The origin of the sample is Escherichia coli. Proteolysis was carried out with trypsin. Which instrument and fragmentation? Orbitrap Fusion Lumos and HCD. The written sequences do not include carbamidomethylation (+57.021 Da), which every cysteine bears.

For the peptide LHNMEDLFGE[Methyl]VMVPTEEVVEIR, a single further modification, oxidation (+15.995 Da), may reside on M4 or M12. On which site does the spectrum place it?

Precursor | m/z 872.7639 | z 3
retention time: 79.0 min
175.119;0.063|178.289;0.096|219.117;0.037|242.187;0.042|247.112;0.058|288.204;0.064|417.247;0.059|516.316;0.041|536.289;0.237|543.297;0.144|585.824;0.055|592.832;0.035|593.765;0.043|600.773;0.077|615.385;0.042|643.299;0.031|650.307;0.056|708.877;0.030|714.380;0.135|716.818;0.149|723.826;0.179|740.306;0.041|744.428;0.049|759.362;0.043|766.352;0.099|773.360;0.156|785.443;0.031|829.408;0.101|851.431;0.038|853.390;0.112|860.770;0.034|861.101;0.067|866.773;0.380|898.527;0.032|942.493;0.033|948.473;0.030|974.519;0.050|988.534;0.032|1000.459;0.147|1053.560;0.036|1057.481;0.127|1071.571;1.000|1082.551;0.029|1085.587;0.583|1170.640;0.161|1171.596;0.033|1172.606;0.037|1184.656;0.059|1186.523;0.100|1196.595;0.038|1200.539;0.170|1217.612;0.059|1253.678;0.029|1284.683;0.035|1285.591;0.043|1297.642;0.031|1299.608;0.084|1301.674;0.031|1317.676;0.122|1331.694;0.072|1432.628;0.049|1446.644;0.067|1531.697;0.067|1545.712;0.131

The modification lies on M12, hence LHNMEDLFGE[Methyl]VM[Oxidation]VPTEEVVEIR. The ions b8 at 1000.459, b9 at 1057.481 and b10 at 1200.539 fit M12 and not M4.

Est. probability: 90%
Explained peaks: 175.119 is y1, 288.204 is y2, 417.247 is y3, 516.316 is y4, 615.385 is y5, 744.428 is y6, 974.519 is y8, 1071.571 is y9, 536.289 is y9++, 1170.640 is y10, 585.824 is y10++, 1317.676 is y11, 708.877 is y12++, 740.306 is b6, 853.390 is b7, 1000.459 is b8, 1057.481 is b9, 1200.539 is b10, 600.773 is b10++, 1299.608 is b11, 650.307 is b11++, 1446.644 is b12, 723.826 is b12++, 1545.712 is b13, 773.360 is b13++, 1053.560 is y9-H2O, 1253.678 is y11-CH4SO, 851.431 is precursor-CH4SO+++, 219.117 is internal VM[Oxidation]-CO, 247.112 is internal VM[Oxidation]